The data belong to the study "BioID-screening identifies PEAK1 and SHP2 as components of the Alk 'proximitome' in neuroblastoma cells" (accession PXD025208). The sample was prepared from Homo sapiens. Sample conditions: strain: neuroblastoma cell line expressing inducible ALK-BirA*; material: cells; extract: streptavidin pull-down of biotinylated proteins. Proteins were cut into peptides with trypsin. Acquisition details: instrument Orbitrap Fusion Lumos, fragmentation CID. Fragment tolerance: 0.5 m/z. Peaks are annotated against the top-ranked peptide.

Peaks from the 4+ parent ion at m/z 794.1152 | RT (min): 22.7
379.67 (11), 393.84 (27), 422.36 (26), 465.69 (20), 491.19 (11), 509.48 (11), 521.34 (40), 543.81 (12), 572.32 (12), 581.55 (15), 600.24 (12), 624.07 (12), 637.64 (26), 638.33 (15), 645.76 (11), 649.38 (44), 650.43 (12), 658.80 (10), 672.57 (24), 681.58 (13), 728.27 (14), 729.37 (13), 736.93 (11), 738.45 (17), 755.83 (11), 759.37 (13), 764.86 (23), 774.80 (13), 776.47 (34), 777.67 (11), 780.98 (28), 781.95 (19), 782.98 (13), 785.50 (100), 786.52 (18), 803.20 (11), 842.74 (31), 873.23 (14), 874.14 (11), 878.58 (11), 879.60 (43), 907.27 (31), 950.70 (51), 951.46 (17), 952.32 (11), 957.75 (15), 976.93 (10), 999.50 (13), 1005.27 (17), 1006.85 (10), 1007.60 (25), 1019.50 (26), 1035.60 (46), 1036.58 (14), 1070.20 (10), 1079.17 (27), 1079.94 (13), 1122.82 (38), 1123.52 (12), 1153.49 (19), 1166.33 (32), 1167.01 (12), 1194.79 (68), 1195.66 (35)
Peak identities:
| m/z | ion |
|---|---|
| 600.24 | y_6 |
| 728.27 | y_7 +Q |
| 1153.49 | y_12 |
| 738.45 | y_15²⁺ +GQH |
| 907.27 | y_18²⁺ +SSY |
| 950.70 | y_19²⁺ +S |
| 1006.85 | y_20²⁺ +L |
| 1035.60 | y_21²⁺ +G |
| 1079.17 | y_22²⁺ +S |
| 1122.82 | y_23²⁺ +S |
| 1166.33 | y_24²⁺ +S |
| 1194.79 | y_25²⁺ +G |
| 842.74 | y_26³⁺ +H |
| 521.34 | b_2 +[+304.2071]-SE |
| 649.38 | b_3 +Q |
| 393.84 | b_4²⁺ +H |
| 422.36 | b_5²⁺ +G |
| 509.48 | b_7²⁺ +SS |
| 581.55 | b_9²⁺ +SG |
| 681.58 | b_11²⁺ +LS |
| 878.58 | b_15²⁺ |
| 999.50 | b_7-H2O |
| 650.43 | b_3 isotope |
Suggested sequence: [+304.2071]-SEQHGSSSGLSSSYGQHGSGSHQSSGHGR (99%)
Mods: a TMTpro tag on the N-terminus | Molecular formula: C120[13C]7H194N44[15N]2O50 | Mass error: +2.8 ppm | Backbone bonds with an ion: 15 of 28 | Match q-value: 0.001 | Protein match: Hornerin (HRNR, Q86YZ3) | Observed mass: 3172.432 Da | Residues the ladder does not order: S1-E2, S12-Y14, Q16-H17, G18-H22, S24-R29